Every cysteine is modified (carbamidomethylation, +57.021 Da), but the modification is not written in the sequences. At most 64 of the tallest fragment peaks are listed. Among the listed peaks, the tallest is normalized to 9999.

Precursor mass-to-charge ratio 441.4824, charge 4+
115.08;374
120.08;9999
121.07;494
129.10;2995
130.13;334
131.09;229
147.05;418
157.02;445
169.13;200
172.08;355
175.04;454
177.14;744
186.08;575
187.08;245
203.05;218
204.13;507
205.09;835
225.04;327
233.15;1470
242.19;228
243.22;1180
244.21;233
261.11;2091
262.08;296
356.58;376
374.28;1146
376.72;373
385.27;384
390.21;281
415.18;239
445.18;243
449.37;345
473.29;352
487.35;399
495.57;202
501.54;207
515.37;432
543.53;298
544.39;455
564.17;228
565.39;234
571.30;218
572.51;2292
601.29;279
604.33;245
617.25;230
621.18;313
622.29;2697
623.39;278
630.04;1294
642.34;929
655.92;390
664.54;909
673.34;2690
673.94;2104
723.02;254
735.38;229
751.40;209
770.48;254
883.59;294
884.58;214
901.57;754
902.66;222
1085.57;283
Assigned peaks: 120.08 [immonium F], 129.10 [y(1)-18], 147.05 [y(1)], 177.14 [a(2)], 186.08 [y(2)-18], 204.13 [y(2)], 205.09 [b(2)], 243.22 [y(3)-18], 261.11 [y(3)], 374.28 [y(4)], 390.21 [a(5)], 487.35 [y(5)], 515.37 [y(10)^2+], 572.51 [y(12)^2+], 601.29 [y(6)], 630.04 [y(13)^2+ or b(14)-18^2+], 664.54 [y(14)-18^2+], 673.34 [y(14)^2+], 723.02 [y(15)^2+], 751.40 [y(16)^2+], 901.57 [y(9)], 902.66 [y(9) iso1]
First choice: FGGGVSDGGKGDKNLLGGK (99%)
Molecular formula: C75H123N23O26 | Monoisotopic mass: 1761.9010 Da | Explained intensity: 62% | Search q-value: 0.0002 | Precursor neutral mass: 1761.900 Da | Order taken from the database: F1-G2, S6-D7, G11-K13

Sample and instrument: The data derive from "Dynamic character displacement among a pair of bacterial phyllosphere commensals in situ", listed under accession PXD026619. Species listed for the study: Rhizobium sp. Leaf68 and Sphingomonas sp. Leaf257. The proteins had been digested by trypsin. Fragment spectra were generated by HCD and measured on Orbitrap Fusion. Fragment m/z values are accurate only to about 0.5.